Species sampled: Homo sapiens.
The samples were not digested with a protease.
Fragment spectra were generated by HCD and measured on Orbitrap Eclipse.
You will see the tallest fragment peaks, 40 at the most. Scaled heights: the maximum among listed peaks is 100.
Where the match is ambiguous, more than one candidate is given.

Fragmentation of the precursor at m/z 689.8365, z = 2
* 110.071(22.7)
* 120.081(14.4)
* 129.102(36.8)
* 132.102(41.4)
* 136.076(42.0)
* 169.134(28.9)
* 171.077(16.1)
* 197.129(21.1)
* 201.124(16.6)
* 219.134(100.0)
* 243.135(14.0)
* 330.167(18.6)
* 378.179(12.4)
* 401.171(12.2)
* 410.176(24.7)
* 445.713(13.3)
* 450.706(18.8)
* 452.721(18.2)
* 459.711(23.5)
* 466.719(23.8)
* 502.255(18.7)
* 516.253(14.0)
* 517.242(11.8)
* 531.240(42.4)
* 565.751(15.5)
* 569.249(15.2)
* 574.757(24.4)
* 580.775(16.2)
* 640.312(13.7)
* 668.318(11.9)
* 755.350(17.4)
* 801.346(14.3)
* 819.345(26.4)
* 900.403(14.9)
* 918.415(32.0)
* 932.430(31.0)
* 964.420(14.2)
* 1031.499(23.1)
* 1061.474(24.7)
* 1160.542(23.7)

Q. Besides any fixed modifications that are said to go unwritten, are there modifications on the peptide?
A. None.

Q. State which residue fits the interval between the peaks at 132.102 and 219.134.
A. The match is serine (S): gap 87.032, residue mass 87.032.

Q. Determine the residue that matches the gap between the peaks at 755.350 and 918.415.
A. Delta = 163.065; match: tyrosine (Y) (residue mass 163.063).

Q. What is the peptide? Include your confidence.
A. VPYGNHSYLESL - 99%

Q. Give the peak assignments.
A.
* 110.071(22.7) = H immonium
* 120.081(14.4) = none
* 129.102(36.8) = none
* 132.102(41.4) = y1
* 136.076(42.0) = Y immonium
* 169.134(28.9) = a2
* 171.077(16.1) = none
* 197.129(21.1) = b2
* 201.124(16.6) = y2-H2O
* 219.134(100.0) = y2
* 243.135(14.0) = int(LE)
* 330.167(18.6) = y3-H2O
* 378.179(12.4) = b7++
* 401.171(12.2) = none
* 410.176(24.7) = none
* 445.713(13.3) = none
* 450.706(18.8) = b8-H2O++
* 452.721(18.2) = none
* 459.711(23.5) = b8++
* 466.719(23.8) = none
* 502.255(18.7) = none
* 516.253(14.0) = b9++
* 517.242(11.8) = none
* 531.240(42.4) = none
* 565.751(15.5) = none
* 569.249(15.2) = int(PYGNH)
* 574.757(24.4) = none
* 580.775(16.2) = b10++
* 640.312(13.7) = none
* 668.318(11.9) = b6
* 755.350(17.4) = b7
* 801.346(14.3) = none
* 819.345(26.4) = none
* 900.403(14.9) = b8-H2O
* 918.415(32.0) = b8
* 932.430(31.0) = none
* 964.420(14.2) = none
* 1031.499(23.1) = b9
* 1061.474(24.7) = none
* 1160.542(23.7) = b10

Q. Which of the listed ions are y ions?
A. y1 and y2.

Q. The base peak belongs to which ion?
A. The peak at m/z 219.134 is the ion y2, which here means the last 2 residues (SL), charge 1+.

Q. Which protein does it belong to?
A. Beclin-1 (BECN1, Q14457), residues 331 to 342.

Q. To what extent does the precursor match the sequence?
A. Error in ppm: +1.4 (calculated m/z 689.8355).